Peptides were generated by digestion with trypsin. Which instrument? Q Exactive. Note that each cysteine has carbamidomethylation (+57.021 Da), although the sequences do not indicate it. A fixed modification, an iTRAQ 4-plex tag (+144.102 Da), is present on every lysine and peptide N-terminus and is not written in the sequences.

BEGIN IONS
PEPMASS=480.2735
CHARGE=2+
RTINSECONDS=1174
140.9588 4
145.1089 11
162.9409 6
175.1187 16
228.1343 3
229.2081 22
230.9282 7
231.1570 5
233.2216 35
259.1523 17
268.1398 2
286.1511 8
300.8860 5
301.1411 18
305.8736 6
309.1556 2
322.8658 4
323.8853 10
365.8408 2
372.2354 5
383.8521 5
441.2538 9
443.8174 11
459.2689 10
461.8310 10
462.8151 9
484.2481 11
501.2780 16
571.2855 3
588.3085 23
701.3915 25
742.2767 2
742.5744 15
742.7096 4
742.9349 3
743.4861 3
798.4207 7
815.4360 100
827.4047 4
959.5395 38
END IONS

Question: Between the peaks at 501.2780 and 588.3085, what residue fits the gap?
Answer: Delta = 87.0305; match: serine (S) (residue mass 87.0320).

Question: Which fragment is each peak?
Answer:
  959.5395 p
  701.3915 y6
  588.3085 y5
  259.1523 b1
  175.1187 y1
  501.2780 y4
  484.2481 y4-NH3
  145.1089 tag ion
  459.2689 b3
  441.2538 b3-H2O
  286.1511 y2-NH3
  231.1570 a1
  372.2354 b2
  571.2855 y5-NH3

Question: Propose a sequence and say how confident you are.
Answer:
1) NLSPTQR, probability 0.98